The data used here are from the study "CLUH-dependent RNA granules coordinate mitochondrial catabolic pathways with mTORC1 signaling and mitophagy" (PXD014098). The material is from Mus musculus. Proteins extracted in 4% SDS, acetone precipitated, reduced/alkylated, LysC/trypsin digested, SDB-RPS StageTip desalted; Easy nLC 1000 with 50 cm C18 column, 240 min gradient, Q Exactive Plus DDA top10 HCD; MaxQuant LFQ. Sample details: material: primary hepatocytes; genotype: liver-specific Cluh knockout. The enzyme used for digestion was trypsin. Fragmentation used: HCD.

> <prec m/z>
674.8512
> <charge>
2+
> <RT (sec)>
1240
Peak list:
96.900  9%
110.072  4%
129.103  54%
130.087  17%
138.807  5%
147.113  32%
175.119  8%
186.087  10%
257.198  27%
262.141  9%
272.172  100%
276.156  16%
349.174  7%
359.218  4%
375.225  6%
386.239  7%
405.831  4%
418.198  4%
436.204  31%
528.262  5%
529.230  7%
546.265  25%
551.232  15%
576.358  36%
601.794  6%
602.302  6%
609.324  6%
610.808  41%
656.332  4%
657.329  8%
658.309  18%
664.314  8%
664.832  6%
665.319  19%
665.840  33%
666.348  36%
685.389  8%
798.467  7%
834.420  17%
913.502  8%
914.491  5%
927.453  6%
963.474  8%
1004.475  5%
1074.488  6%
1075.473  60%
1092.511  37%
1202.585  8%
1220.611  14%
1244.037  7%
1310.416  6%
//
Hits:
1. KKEEGIIDSSDK	secure, 99%
Mods: none
Chemical formula: C56H97N15O23
Error: -0.2 ppm
Intensity explained: 61%
Bonds covered: 10 of 11
Precursor neutral mass: 1347.688 Da
Order not fixed by the main ion series: G5-I6
Labelled peaks: 1075.47 = y10-NH3 | 129.10 = y1-H2O | 610.81 = y11++ | 1092.51 = y10 | 666.35 = precursor-NH3++ | 665.84 = precursor-H2O++ | 147.11 = y1 | 436.20 = y4 | 257.20 = b2 | 834.42 = y8 | 130.09 = y1-NH3 | 551.23 = y5 | 1220.61 = y11 | 262.14 = y2 | 664.31 = y6 | 1202.59 = b11 | 963.47 = y9 | 685.39 = b6 | 913.50 = b8 | 349.17 = y3 | 386.24 = b3 | 798.47 = b7 | 1074.49 = y10-H2O | 602.30 = y11-NH3++ | 601.79 = b11++ | 418.20 = y4-H2O